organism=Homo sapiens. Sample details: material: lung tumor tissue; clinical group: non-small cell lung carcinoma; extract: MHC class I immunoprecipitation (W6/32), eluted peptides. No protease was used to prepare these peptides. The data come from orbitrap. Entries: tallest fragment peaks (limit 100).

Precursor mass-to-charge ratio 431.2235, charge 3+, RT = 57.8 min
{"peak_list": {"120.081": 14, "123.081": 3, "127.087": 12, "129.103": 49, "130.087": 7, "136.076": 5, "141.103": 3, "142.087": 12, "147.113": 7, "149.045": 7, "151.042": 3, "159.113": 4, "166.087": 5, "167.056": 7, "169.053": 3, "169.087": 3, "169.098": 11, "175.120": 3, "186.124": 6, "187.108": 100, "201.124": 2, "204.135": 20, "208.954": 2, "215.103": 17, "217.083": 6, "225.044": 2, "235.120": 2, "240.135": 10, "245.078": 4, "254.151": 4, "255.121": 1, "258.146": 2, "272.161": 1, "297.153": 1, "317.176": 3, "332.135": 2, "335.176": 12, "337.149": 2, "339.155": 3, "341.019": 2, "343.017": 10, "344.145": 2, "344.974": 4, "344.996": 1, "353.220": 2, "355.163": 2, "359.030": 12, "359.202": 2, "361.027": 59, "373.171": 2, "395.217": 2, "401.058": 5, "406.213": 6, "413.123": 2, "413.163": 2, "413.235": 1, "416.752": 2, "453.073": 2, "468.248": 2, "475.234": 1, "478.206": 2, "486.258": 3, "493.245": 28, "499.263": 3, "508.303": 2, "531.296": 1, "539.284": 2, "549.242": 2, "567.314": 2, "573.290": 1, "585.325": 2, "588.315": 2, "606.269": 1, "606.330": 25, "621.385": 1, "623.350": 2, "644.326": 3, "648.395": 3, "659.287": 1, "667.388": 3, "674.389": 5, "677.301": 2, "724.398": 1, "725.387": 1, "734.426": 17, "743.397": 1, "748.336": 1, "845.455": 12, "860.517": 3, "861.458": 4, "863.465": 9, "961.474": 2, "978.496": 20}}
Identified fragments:
y1	147.113
y2	204.135
y3	335.176
y4	406.213
y5	493.245
y6	606.330
y7	734.426
y8	863.465
y9	978.496
y10++	539.284
b2	215.103
y1-H2O	129.103
y1-NH3	130.087
y2-H2O	186.124
y5-H2O	475.234
y6-H2O	588.315
y7-NH3++	359.202
y8-H2O	845.455
y9-NH3	961.474
a2	187.108
int. IS	201.124
int. DE-CO	217.083
int. EK-H2O	240.135
int. DE	245.078
int. ISA-H2O	254.151
int. EK	258.146
int. ISA	272.161
int. VDE	344.145
int. DEK-H2O	355.163
int. DEK	373.171
int. DEKI	486.258
ID: DVVDEKISAMGK
Certainty: 99%
Runners-up: n/a
Modified residues: none; Elemental formula: C54H94N14O20S; Calculated mass: 1290.6490 Da; Intensity explained: 59%; Species: Homo sapiens; Precursor neutral mass: 1290.649 Da